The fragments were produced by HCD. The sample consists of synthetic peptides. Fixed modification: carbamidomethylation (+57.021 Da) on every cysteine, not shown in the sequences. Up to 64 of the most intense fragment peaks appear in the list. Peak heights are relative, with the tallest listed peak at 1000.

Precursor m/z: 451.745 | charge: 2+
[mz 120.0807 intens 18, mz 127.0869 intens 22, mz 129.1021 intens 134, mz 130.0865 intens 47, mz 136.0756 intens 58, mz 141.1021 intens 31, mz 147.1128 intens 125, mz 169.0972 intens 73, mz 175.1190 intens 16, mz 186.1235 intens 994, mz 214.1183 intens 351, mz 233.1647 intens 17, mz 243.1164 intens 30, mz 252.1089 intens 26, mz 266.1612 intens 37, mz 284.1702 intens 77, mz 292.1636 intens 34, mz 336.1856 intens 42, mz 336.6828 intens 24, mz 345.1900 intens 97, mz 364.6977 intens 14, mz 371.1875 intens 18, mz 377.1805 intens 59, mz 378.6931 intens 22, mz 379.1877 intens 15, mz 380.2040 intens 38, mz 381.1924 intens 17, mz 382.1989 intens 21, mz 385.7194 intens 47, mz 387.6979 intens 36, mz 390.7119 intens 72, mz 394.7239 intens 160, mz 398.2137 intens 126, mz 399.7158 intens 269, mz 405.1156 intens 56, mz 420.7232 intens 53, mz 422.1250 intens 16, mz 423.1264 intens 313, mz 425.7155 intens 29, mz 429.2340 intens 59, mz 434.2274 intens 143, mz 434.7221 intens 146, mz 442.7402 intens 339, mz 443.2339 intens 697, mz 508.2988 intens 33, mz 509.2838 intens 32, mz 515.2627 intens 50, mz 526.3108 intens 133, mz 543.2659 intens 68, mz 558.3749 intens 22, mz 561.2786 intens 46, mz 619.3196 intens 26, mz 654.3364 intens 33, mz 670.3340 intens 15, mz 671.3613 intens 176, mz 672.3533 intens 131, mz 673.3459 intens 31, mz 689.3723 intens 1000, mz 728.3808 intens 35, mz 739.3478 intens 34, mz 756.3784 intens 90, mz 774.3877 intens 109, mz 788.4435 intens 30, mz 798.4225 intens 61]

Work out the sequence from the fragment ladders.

The precursor has m/z 451.745 and charge 2+, which gives a neutral mass of 901.475 Da.

Starting from water plus a proton (19.018), the y series reads from the C-terminus:
y1 147.1128: +128.0950 = K
y2 284.1702: +137.0574 = H
y3 398.2137: +114.0435 = N
y4 526.3108: +128.0971 = K
y5 689.3723: +163.0615 = Y
y6 788.4435: +99.0712 = V
Last y ion to MH+: 114.04 = N

In the b series, reading runs from the N-terminus and begins at a proton (1.007):
b2 214.1183: +213.1110 = a mass that would fit G + R, or N + V
b3 377.1805: +163.0622 = Y
b5 619.3196: +242.1391 = a mass that would fit E + L/I, or K + N
b6 756.3784: +137.0588 = H
Last b -> MH+ - H2O (whole peptide): 128.09 = K

The peptide matched here is NVYKNHK; its mass is calculated as 901.477 Da.

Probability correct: 0.99
Peak annotations: y5 = 689.3723; a2 = 186.1235; precursor-NH3²⁺ = 443.2339; b2 = 214.1183; precursor-H2O²⁺ = 442.7402; y6²⁺ = 394.7239; y1-H2O = 129.1021; y4 = 526.3108; y3 = 398.2137; y1 = 147.1128; y5²⁺ = 345.1900; b6 = 756.3784; y2 = 284.1702; int. YKNH = 543.2659; b3 = 377.1805; imm(Y) = 136.0756; y1-NH3 = 130.0865; y3-H2O = 380.2040; y2-H2O = 266.1612; a6 = 728.3808; int. YK = 292.1636; b6-NH3 = 739.3478; y4-H2O = 508.2988; y4-NH3 = 509.2838; y6 = 788.4435; int. NH = 252.1089; b5 = 619.3196; b6²⁺ = 378.6931; y3-NH3 = 381.1924